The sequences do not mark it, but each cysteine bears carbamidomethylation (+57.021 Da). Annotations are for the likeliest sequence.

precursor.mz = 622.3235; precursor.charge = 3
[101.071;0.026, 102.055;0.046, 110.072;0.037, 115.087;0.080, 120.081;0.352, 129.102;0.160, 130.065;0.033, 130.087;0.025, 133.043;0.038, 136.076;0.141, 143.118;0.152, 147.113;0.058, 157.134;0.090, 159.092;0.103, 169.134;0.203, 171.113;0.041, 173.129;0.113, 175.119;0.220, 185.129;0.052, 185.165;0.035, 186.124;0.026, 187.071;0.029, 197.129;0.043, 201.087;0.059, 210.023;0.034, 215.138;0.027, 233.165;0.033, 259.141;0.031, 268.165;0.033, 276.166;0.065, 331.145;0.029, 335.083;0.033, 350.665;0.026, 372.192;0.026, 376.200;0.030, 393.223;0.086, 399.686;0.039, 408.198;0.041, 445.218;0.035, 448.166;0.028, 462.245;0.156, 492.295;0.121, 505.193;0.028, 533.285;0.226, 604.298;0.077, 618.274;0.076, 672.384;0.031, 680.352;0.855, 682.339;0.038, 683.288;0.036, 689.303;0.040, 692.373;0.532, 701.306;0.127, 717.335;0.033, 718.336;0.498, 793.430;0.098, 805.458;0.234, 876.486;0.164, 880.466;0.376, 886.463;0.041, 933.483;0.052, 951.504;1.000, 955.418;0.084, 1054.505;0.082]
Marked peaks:
mz,ion
175.119,y1 +R
276.166,y2 +T
462.245,y3 +W
533.285,y4 +A
680.352,y5 +F
793.430,y6 +I
880.466,y7 +S
951.504,y8 +A
186.124,b2 +GK
604.298,b6
718.336,b7 +N
408.198,b8^2+ +P
259.141,y2-17
445.218,y3-17
701.306,b7-17
350.665,b7-18^2+
399.686,b8-17^2+
1054.505,b11-18
143.118,int(VA-28)
169.134,int(PV-28)
171.113,int(VA)
197.129,int(PV)
268.165,int(PVA)
102.055,imm E
120.081,imm F
159.092,imm W
Possible identities: {"GKETSTNPVASIFAWTR": "99%"}
Modified residues: none
Molecular formula: C83H129N23O26
Monoisotopic mass: 1863.9479 Da
Precursor mass error: +0.4 ppm
Matched intensity: 64%
Cleavages seen: 12 of 16
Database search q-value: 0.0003
Protein match: Isocitrate dehydrogenase [NADP] (Tb11.03.0230, Q387G0)
Protein positions: 321-337
Species: Trypanosoma brucei
Stretches of unproven order: G1-K2, E3-T6

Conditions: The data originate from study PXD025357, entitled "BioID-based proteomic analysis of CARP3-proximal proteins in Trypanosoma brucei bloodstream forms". The origin of the sample is Trypanosoma brucei. Sample details: material: cells; time: bloodstream form. The protease used was trypsin. Analysis was carried out on Q Exactive. Multiply charged fragments may be listed at their singly charged m/z, since the data were charge-deconvoluted.